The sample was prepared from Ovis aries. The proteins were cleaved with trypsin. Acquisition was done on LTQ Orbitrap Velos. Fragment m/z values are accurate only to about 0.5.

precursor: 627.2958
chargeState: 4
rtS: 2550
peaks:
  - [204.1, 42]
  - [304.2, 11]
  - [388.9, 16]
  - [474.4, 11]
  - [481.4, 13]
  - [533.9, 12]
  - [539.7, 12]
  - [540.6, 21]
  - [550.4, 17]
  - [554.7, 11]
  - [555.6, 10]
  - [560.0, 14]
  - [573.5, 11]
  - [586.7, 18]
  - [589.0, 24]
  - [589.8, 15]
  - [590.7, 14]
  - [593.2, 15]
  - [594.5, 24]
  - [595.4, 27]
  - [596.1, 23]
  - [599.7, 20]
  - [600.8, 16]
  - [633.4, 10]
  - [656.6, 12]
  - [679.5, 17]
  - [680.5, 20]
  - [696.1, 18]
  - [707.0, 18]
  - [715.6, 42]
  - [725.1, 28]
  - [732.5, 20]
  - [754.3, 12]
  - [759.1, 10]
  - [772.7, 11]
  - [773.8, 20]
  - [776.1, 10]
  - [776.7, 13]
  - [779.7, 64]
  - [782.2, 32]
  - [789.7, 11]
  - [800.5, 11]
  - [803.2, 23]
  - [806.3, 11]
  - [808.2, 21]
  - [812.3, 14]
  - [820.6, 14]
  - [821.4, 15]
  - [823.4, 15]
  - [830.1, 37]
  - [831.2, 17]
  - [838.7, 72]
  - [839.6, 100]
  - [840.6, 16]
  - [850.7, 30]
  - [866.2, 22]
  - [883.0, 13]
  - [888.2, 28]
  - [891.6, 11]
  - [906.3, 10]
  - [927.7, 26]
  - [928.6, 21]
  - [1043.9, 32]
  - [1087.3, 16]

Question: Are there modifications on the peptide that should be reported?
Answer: No, none to report.

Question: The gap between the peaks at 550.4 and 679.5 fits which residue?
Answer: It works out to 129.1, which fits glutamate (E) (residue mass 129.0).

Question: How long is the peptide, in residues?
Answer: Residue count: 22.

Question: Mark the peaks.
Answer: y5 = 550.4 | y6 +E = 679.5 | y7²⁺ +P = 388.9 | y8 +D = 891.6 | y11²⁺ +EYK = 656.6 | y12²⁺ +T = 707.0 | y14²⁺ +TW = 850.7 | y18²⁺ = 1043.9 | y19²⁺ +S = 1087.3 | y20³⁺ +Y = 779.7 | y21³⁺ +A = 803.2 | b15²⁺ = 866.2

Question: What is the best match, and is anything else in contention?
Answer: VAYSDDGVTWTEYKDPETSKSK 0.99

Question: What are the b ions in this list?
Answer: b15.

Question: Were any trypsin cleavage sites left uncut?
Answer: 2 in total, after K14 and K20.